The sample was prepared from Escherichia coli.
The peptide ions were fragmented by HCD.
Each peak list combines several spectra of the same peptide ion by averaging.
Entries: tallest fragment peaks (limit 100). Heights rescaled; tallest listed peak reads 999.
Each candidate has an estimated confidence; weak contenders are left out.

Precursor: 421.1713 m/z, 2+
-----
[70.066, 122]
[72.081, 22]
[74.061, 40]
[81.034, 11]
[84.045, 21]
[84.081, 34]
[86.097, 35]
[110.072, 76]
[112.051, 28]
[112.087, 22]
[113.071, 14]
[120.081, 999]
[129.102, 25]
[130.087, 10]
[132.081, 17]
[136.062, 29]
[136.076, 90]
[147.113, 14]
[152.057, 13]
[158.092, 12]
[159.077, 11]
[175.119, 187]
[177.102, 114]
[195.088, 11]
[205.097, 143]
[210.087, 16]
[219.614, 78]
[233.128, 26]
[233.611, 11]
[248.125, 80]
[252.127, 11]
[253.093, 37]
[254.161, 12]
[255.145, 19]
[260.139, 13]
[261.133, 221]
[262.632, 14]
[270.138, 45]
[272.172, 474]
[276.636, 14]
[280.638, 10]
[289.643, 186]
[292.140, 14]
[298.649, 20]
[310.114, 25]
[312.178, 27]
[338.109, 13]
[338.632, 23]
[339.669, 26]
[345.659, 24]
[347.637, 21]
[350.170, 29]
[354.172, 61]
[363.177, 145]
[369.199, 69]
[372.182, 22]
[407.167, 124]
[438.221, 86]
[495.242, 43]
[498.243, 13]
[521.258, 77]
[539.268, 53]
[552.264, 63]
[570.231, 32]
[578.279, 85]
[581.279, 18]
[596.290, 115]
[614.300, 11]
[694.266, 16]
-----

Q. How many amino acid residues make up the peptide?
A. A total of 7 residues.

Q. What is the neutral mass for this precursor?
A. 840.328 Da. Working: subtract the proton mass 1.00728 from the m/z, then multiply by 2.

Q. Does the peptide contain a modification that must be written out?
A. Yes: phosphorylation on S4.

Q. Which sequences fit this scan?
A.
  FGTS[Phospho]GHR, probability 0.98

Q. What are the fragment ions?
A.
74.061,T immonium
110.072,H immonium
112.087,R-NH3 immonium
120.081,F immonium
158.092,y1-NH3
159.077,internal GT
175.119,y1
177.102,a2
195.088,internal GH
205.097,b2
219.614,y4-H3PO4(2+)
270.138,y5-H3PO4(2+)
298.649,y6-H3PO4(2+)
312.178,y2
338.632,y6-H2O(2+)
347.637,y6(2+)
369.199,y3
372.182,parent-H3PO4(2+)
438.221,y4-H3PO4
539.268,y5-H3PO4
596.290,y6-H3PO4
694.266,y6

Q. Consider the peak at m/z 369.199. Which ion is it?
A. m/z 369.199 is due to y3, that is, the last 3 residues (GHR), charge 1+.